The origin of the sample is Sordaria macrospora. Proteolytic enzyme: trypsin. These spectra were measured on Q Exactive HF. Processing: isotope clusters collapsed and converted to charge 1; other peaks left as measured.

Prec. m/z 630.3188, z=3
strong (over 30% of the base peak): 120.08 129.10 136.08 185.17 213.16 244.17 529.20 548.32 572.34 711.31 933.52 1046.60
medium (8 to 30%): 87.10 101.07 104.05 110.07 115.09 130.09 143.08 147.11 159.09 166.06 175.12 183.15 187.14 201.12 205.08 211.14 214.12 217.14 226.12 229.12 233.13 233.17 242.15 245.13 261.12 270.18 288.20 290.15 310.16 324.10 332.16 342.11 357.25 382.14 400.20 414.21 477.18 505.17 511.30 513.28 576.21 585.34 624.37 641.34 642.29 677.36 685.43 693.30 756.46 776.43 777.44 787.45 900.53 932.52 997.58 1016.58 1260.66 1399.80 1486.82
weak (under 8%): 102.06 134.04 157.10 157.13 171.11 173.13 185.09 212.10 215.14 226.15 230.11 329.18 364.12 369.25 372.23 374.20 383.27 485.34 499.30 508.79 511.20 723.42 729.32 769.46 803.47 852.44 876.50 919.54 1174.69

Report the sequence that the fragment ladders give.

The neutral mass calculated from the precursor m/z 630.3188 and charge 3+ is 1887.935 Da.

Start at 19.018 (water plus a proton) and follow the y series from the C-terminus:
y1 147.11: +128.09 = K
y ion 511.30: +364.19 = an unresolved gap
y ion 624.37: +113.07 = L/I
y ion 787.45: +163.08 = Y
y ion 900.53: +113.08 = L/I
y ion 997.58: +97.05 = P
From the last y ion up to MH+: 891.36 = an unresolved gap

b series, read from the N-terminus, beginning at a proton (1.007):
b1 166.06: +165.05 = H with the terminal +27.99
b3 382.14: +216.08 = perhaps D + T, or E + S (order unknown)
b4 529.20: +147.06 = F
b5 642.29: +113.09 = L/I
b6 729.32: +87.03 = S

Joining the ladders at b 729.32 and y 997.58: 163.05 = Y

Sequence with mass gaps: (fo)-H<216.08>FLSYPLYL<364.19>K. Mass does not tell L from I, so L stands for either.

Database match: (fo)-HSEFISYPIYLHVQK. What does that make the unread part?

Gap 216.08 -> SE (216.075)
Gap 364.19 -> HVQ (364.186)
The whole peptide comes to 1887.952 Da, against 1887.935 measured.

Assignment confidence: 0.85
Ion assignments: 101.07 -> Q immonium | 102.06 -> E immonium | 110.07 -> H immonium | 120.08 -> F immonium | 129.10 -> y1-H2O | 130.09 -> y1-NH3 | 136.08 -> Y immonium | 147.11 -> y1 | 166.06 -> b1 | 364.12 -> b3-H2O | 382.14 -> b3 | 414.21 -> YLH internal | 499.30 -> y8++ | 511.20 -> b4-H2O | 511.30 -> y4 | 513.28 -> YLHV internal | 529.20 -> b4 | 624.37 -> y5 | 642.29 -> b5 | 711.31 -> b6-H2O | 723.42 -> PIYLHV internal | 729.32 -> b6 | 787.45 -> y6 | 900.53 -> y7 | 997.58 -> y8